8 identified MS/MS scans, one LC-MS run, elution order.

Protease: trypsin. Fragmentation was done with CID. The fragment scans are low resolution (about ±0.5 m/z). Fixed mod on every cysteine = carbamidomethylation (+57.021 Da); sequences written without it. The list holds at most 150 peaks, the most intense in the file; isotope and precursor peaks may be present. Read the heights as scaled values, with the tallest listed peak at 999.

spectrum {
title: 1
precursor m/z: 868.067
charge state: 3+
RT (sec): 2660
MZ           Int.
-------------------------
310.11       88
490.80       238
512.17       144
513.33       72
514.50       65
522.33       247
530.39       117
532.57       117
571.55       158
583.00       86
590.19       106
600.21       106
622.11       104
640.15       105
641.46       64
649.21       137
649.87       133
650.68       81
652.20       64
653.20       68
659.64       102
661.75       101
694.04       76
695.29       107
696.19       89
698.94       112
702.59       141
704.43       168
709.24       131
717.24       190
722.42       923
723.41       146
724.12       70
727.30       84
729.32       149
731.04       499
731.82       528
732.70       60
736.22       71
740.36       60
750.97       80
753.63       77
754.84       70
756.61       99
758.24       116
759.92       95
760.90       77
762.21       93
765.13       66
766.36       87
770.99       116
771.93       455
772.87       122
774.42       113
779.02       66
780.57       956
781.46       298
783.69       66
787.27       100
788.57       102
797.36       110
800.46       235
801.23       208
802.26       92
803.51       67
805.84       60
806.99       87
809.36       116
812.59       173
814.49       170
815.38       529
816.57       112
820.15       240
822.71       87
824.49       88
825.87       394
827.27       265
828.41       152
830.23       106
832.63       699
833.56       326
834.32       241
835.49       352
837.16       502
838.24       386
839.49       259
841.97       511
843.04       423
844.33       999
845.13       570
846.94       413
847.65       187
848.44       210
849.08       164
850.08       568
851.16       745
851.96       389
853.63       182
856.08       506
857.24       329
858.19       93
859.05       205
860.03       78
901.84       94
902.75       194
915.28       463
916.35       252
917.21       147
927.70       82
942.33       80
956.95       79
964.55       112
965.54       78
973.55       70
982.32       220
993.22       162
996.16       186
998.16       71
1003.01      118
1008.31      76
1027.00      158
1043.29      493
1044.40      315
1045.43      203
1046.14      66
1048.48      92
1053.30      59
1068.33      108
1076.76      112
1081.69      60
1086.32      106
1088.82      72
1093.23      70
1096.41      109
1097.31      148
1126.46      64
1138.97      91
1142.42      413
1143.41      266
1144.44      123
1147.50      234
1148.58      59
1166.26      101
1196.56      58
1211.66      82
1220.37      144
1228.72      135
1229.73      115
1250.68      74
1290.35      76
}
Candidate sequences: {"ARVANPSGNLTDTYVQDCGDGTYK": "99%"}
Ions assigned: b16²⁺ or y23³⁺ (844.33), b15²⁺ (780.57), b14²⁺ (731.04), y9 (1043.29), y8 (915.28), y10 (1142.42), y9 13C (1044.40), y10 13C (1143.41), y8 13C (916.35), b10²⁺ (490.80), y7 (800.46), b5 (512.17), b13²⁺ (649.21), b23²⁺ (1228.72), b21²⁺ (1096.41), y6 (640.15), b17²⁺ (901.84), y2 (310.11), b8-NH3 (736.22), y11²⁺ (653.20), y19²⁺ (1046.14), b11 (1081.69), b12 (1196.56)

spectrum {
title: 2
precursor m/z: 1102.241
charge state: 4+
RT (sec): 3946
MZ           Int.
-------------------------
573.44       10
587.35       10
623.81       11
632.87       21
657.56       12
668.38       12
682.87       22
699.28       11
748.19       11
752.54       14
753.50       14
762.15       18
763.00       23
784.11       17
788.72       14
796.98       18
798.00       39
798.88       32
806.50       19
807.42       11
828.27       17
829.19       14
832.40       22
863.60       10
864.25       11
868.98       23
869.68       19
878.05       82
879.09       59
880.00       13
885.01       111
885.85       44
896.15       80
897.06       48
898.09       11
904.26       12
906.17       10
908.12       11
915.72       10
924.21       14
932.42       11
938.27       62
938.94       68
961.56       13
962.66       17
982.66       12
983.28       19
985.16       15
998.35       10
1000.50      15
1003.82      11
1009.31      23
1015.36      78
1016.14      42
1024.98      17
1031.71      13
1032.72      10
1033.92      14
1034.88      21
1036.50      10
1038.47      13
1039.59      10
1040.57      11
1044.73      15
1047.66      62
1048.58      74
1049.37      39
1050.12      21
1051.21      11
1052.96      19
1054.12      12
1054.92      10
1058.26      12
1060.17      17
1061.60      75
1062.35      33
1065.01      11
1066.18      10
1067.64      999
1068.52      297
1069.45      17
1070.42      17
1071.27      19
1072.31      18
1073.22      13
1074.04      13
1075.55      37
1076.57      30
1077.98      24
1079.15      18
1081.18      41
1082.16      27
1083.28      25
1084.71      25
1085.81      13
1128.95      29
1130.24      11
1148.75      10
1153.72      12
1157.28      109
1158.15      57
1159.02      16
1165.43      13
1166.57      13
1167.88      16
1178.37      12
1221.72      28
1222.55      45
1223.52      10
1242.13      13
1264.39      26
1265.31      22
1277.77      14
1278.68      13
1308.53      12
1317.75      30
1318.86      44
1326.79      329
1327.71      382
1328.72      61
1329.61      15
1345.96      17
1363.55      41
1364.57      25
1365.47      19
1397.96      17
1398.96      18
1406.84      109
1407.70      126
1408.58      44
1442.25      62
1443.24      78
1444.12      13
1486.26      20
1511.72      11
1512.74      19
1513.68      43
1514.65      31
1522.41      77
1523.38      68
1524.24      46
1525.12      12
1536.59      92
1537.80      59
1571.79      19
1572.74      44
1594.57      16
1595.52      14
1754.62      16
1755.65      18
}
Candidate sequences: {"AYHPQCFTCVVCACPLEGTSFIVDQANQPHCVPDYHK": "90%"}
Ions assigned: y23²⁺ (1326.79), y23³⁺ (885.01), y24²⁺ (1406.84), y20²⁺ (1157.28), b14²⁺ (878.05), y26²⁺ (1522.41), y25²⁺ (1442.25), b11 (1363.55), y21²⁺ (1221.72), b10 (1264.39), b11 13C (1364.57), y18²⁺ (1077.98), b10 13C (1265.31), b10²⁺ (632.87)

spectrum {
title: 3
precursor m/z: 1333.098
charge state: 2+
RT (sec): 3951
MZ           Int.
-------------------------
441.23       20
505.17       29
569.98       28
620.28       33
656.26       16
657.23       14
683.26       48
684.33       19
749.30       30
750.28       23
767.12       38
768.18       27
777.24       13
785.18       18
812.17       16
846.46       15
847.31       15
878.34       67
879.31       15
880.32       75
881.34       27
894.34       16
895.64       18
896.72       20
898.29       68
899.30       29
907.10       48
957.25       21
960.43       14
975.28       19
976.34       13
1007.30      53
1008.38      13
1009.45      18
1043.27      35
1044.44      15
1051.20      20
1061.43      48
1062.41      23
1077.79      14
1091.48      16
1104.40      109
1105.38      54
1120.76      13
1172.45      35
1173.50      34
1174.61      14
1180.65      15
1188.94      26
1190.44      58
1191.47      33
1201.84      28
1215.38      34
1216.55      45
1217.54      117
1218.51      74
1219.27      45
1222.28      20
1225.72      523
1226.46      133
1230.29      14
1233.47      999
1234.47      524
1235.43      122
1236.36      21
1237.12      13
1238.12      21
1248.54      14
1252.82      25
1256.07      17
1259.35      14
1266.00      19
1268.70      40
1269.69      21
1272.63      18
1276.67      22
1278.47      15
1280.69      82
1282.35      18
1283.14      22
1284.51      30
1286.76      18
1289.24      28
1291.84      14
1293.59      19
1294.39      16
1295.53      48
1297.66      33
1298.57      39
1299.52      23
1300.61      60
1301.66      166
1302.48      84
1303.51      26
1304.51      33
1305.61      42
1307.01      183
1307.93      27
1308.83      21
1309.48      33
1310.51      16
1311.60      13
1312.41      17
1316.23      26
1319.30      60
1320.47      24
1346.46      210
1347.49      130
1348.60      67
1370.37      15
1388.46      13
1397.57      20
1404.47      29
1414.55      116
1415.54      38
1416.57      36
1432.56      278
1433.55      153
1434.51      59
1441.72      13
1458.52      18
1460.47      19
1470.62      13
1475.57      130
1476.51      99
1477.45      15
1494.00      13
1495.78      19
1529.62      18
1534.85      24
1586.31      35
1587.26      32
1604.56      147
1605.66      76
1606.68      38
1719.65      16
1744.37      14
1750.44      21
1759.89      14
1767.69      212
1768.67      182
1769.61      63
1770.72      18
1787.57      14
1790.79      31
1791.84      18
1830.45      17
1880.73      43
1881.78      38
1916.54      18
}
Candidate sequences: {"SQPIDDEIYEELPEEEEDTASVK": "99%"}
Ions assigned: y11 (1233.47), y11 13C (1234.47), y21²⁺ (1225.72), b12 (1432.56), y15 (1767.69), y12 (1346.46), y15 13C (1768.67), b12 13C (1433.55), y14 (1604.56), y12 13C (1347.49), y13 (1475.57), b12-H2O (1414.55), y13 13C (1476.51), y22-H2O²⁺ (1280.69), y14 13C (1605.66), b8-H2O (880.32), b8 (898.29), y8 (878.34), b10 (1190.44), y9 (1007.30), b9 (1061.43), y16 (1880.73), y16 13C (1881.78), b10-H2O (1172.45), b9-H2O (1043.27), y11-H2O (1215.38), y6 (620.28), b10 13C (1191.47), y7 (749.30), b8 13C (899.30), y5 (505.17), b9 13C (1062.41), y8 13C (879.31), y9 13C (1008.38)

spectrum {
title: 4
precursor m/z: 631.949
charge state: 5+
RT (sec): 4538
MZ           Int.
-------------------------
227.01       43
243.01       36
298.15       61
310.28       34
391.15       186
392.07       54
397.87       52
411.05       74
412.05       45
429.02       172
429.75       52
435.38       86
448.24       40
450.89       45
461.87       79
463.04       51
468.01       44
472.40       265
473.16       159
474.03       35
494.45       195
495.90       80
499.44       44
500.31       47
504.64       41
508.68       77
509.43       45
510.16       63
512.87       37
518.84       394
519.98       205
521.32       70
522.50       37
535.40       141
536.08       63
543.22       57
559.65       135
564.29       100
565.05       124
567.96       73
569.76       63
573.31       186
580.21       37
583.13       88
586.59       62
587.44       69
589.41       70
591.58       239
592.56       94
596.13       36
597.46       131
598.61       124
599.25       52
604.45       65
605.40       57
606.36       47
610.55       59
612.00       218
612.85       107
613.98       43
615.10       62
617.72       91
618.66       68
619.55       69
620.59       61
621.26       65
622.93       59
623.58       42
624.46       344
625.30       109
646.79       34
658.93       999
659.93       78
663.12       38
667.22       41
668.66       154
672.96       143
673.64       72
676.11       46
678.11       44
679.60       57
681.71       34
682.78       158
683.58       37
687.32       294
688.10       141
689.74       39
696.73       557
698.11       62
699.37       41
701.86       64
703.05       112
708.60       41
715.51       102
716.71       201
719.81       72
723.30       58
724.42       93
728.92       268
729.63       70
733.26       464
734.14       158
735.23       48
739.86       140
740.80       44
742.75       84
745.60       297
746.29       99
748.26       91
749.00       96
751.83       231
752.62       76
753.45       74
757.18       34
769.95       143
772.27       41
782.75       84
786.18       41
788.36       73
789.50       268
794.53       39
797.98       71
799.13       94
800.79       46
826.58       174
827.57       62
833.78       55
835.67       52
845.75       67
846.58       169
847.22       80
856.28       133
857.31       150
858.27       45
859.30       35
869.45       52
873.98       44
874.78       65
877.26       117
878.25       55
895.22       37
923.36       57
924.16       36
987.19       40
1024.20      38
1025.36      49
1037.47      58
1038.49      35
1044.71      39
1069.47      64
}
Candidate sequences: {"IIALGPTGAQFLSPVIVEIPHFASHGRGDR": "90%"}
Ions assigned: y18³⁺ (658.93), y19³⁺ (696.73), b15²⁺ (733.26), y20³⁺ (745.60), b3 (298.15), b9 (794.53)

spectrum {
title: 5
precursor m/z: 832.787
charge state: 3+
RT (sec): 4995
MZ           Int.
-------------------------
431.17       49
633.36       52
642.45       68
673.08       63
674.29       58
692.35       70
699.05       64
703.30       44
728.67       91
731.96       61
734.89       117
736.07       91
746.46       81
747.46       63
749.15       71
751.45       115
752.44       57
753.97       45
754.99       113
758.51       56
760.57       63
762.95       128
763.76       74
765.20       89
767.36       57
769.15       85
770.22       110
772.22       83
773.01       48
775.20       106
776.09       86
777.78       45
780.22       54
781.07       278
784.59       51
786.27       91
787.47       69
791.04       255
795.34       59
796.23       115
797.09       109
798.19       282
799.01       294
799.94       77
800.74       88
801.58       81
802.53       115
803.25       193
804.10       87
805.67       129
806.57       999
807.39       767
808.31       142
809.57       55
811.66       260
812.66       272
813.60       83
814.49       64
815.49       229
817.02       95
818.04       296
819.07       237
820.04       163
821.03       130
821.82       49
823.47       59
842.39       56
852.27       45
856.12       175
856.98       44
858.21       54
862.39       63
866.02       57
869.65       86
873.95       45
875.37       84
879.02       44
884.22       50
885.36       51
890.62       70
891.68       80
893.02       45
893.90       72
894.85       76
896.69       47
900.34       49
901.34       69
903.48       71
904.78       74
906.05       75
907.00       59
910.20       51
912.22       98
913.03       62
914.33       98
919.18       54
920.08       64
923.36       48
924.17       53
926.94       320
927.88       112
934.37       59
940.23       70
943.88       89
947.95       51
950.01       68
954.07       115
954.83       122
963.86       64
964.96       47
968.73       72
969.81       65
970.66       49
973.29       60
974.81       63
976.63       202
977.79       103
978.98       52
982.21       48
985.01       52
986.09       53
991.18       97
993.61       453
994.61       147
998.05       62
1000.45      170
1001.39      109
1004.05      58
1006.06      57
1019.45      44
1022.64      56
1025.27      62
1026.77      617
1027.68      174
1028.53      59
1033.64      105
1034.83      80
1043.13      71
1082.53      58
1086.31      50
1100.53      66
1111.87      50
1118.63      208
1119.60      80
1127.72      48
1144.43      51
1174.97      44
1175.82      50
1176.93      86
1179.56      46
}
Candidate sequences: {"RASELAVSEVAGLLQADLQNGLNK": "99%"}
Ions assigned: y20²⁺ (1026.77), b22²⁺ (1118.63), b19²⁺ (976.63), b17²⁺ (856.12), b15²⁺ (762.95), b20²⁺ (1033.64), y10 (1100.53), y4 (431.17)

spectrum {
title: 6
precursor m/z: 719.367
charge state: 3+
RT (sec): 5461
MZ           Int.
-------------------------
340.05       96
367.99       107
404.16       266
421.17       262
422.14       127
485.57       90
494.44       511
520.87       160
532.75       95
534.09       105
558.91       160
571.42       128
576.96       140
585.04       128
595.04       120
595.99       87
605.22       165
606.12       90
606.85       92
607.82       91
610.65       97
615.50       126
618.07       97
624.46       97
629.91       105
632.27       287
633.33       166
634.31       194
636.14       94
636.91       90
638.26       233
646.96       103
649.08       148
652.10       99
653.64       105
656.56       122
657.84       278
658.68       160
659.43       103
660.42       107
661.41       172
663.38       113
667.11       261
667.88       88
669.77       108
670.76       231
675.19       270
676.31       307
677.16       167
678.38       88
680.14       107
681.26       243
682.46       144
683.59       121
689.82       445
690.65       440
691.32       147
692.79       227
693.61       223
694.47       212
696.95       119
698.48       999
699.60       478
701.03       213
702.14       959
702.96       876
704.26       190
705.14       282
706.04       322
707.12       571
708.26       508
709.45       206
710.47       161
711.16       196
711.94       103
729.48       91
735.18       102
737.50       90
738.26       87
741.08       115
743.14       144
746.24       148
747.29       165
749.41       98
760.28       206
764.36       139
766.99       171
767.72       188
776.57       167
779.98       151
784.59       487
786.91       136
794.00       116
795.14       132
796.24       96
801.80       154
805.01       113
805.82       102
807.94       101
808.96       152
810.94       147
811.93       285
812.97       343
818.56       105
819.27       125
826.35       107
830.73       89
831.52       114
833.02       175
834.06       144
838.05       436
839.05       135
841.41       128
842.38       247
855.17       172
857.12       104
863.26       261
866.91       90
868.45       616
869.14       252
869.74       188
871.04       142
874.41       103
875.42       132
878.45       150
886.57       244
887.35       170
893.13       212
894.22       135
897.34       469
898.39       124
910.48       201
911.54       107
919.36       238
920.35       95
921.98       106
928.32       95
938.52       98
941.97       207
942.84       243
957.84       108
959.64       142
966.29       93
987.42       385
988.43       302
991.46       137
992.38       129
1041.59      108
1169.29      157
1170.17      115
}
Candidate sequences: {"CVEQTGAFFEPTLAALFVR": "90%"}
Ions assigned: b16²⁺ (868.45), y9²⁺ (494.44), y9 (987.42), y12²⁺ (706.04), y6 (676.31), y9 13C (988.43), b6 (675.19), y3 (421.17), y6 13C (677.16), y5 (605.22), b9²⁺ (520.87), y10²⁺ (558.91), b7 (746.24)

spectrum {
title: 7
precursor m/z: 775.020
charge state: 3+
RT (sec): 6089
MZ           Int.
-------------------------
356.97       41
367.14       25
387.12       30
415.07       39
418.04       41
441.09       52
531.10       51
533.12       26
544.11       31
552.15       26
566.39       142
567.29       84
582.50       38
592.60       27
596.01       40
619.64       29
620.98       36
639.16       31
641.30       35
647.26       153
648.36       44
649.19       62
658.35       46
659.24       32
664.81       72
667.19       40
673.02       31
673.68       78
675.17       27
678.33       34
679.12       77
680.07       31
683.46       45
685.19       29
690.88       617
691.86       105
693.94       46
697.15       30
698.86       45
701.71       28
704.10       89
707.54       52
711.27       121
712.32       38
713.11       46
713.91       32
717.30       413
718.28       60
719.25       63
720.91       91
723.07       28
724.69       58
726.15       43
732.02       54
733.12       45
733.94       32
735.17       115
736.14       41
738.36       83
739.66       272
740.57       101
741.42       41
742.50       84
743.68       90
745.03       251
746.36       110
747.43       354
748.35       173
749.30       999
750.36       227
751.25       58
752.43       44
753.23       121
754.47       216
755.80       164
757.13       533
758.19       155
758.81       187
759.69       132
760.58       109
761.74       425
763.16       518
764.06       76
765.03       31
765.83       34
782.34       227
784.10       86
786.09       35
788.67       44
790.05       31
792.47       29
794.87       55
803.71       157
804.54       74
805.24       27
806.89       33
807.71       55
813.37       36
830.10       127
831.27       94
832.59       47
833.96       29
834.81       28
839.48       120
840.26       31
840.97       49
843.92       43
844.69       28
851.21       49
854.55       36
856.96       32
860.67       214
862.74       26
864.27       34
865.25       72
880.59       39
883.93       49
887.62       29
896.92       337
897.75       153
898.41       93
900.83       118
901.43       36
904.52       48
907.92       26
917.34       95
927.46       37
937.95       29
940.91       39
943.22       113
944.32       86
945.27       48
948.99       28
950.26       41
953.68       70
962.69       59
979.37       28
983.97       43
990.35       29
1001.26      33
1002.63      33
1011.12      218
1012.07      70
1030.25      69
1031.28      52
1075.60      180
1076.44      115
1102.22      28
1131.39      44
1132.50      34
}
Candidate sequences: {"[Acetyl]-MEDLDALLSDLETTTSHM[Oxidation]SR": "98%"}
Ions assigned: y12²⁺ (690.88), b6 (717.30), y13²⁺ (747.43), y16²⁺ (896.92), b13²⁺ (745.03), y18²⁺ (1011.12), y11²⁺ (647.26), y15²⁺ (839.48), b6 13C (718.28)

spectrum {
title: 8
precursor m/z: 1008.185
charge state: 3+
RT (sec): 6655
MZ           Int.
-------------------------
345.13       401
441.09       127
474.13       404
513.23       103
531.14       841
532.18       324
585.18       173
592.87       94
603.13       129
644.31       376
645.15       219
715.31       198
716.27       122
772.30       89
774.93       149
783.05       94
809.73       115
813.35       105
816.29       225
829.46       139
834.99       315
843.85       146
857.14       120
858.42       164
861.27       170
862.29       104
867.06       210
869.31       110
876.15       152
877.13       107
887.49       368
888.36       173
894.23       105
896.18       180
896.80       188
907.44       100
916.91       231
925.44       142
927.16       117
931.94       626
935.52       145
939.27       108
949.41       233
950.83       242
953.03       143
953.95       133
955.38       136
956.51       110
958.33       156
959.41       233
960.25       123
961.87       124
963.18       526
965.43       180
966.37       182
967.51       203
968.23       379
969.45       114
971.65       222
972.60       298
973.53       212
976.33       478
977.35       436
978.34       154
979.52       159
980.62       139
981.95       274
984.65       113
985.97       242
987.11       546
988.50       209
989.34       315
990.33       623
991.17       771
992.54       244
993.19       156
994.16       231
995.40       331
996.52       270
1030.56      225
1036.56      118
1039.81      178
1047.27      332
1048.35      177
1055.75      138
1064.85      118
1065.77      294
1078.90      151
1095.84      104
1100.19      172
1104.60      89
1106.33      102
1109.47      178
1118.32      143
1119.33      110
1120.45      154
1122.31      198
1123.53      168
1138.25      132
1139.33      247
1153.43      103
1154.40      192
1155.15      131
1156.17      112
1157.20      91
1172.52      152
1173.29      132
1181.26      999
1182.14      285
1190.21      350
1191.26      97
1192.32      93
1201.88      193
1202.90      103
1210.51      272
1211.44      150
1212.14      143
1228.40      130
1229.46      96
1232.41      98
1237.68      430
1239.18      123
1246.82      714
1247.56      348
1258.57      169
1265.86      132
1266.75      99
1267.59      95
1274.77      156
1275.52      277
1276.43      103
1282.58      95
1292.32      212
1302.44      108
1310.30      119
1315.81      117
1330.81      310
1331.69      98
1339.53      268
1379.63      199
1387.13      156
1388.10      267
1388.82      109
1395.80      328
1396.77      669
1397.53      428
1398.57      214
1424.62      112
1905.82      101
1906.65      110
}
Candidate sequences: {"SATETIGSFLDSTSPLLAIAACTALGEIGR": "90%"}
Ions assigned: y5 (531.14), b25²⁺ (1246.82), y9 (976.33), b25-H2O²⁺ (1237.68), y4 (474.13), y3 (345.13), y6 (644.31), b18-H2O²⁺ (887.49), b24²⁺ (1190.21), y10 (1047.27), y5 13C (532.18), b10-H2O (989.34), b27-H2O²⁺ (1330.81), y24²⁺ (1210.51), b27²⁺ (1339.53), y19²⁺ (950.83), y8 (816.29), b20²⁺ (988.50), y7 (715.31), b23²⁺ (1154.40), y10 13C (1048.35), b6-H2O (585.18), y9-H2O (958.33), y11 (1118.32), b19²⁺ (953.03), b6 (603.13), y17²⁺ (857.14), y21²⁺ (1064.85), b29²⁺ (1424.62), y11 13C (1119.33), y13 (1302.44), b9 (894.23), y16²⁺ (813.35), y18²⁺ (907.44)